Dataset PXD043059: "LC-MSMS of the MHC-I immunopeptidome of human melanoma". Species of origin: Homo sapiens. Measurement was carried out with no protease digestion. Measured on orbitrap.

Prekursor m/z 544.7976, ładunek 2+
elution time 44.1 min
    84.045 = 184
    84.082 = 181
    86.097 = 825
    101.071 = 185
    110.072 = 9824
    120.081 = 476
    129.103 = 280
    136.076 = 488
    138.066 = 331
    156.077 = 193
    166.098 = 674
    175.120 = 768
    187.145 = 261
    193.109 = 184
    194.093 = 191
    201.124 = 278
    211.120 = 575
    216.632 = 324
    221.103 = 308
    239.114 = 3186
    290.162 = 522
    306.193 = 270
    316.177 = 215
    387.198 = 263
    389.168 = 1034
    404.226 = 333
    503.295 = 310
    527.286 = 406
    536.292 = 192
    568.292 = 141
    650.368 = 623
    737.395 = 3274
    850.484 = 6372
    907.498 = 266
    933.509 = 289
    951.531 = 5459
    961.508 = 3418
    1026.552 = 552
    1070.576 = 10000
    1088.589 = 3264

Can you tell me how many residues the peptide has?
Peptide length = 9 residues.

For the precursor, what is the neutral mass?
1087.581 Da, from (m/z − 1.00728) × 2.

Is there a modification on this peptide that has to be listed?
No modifications to list.

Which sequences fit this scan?
HTLSFVQTR
Match probability: 0.99

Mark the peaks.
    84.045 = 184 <immonium Q-NH3>
    84.082 = 181 <?>
    86.097 = 825 <immonium L/I>
    101.071 = 185 <immonium Q>
    110.072 = 9824 <immonium H>
    120.081 = 476 <immonium F>
    129.103 = 280 <?>
    136.076 = 488 <?>
    138.066 = 331 <?>
    156.077 = 193 <?>
    166.098 = 674 <?>
    175.120 = 768 <y1>
    187.145 = 261 <?>
    193.109 = 184 <?>
    194.093 = 191 <?>
    201.124 = 278 <int. LS>
    211.120 = 575 <a2>
    216.632 = 324 <?>
    221.103 = 308 <b2-H2O>
    239.114 = 3186 <b2>
    290.162 = 522 <?>
    306.193 = 270 <?>
    316.177 = 215 <?>
    387.198 = 263 <y3-NH3>
    389.168 = 1034 <?>
    404.226 = 333 <y3>
    503.295 = 310 <y4>
    527.286 = 406 <?>
    536.292 = 192 <parent-NH3^2+>
    568.292 = 141 <b5-H2O>
    650.368 = 623 <y5>
    737.395 = 3274 <y6>
    850.484 = 6372 <y7>
    907.498 = 266 <?>
    933.509 = 289 <y8-H2O>
    951.531 = 5459 <y8>
    961.508 = 3418 <?>
    1026.552 = 552 <?>
    1070.576 = 10000 <?>
    1088.589 = 3264 <parent>

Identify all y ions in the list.
y1, y3, y4, y5, y6, y7 and y8.

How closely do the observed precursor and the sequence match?
Computed m/z 544.7960, giving +2.9 ppm error.

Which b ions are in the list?
b2.

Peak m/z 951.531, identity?
What appears at m/z 951.531 is y8, namely the last 8 residues (TLSFVQTR), charge 1+.